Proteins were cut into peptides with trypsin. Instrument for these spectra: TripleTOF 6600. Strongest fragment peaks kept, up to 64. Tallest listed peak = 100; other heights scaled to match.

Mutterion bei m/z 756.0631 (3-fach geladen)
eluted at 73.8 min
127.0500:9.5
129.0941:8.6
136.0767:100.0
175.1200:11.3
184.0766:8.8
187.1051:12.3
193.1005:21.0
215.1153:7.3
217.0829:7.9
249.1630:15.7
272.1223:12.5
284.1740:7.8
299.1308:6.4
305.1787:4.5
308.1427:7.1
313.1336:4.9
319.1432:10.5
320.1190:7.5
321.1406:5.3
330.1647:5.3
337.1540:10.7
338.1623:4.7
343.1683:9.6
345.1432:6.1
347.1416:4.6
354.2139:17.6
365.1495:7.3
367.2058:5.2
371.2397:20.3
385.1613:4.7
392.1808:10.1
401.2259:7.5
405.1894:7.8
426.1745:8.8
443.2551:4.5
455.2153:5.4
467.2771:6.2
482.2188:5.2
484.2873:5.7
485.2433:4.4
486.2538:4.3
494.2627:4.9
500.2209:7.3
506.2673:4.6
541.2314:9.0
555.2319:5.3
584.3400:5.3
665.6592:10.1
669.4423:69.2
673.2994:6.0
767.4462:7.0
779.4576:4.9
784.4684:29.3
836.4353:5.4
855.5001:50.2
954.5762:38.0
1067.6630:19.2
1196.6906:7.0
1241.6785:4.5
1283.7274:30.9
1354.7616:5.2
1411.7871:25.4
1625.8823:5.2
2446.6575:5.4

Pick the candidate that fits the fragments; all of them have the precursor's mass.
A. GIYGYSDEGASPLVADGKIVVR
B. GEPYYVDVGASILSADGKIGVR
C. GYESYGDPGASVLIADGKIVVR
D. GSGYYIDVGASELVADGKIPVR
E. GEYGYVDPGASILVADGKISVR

It's D: GSGYYIDVGASELVADGKIPVR.

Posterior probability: 0.99
Ion assignments:
- 127.0500: b2-H2O
- 136.0767: imm. Y
- 175.1200: y1
- 217.0829: int(SE)
- 272.1223: int(DVG)
- 330.1647: int(SEL)
- 347.1416: b4-H2O
- 354.2139: y3-NH3
- 365.1495: b4
- 371.2397: y3
- 392.1808: int(YID)
- 669.4423: y6
- 767.4462: y7-NH3
- 784.4684: y7
- 855.5001: y8
- 954.5762: y9
- 1067.6630: y10
- 1196.6906: y11
- 1283.7274: y12
- 1354.7616: y13
- 1411.7871: y14
- 1625.8823: y16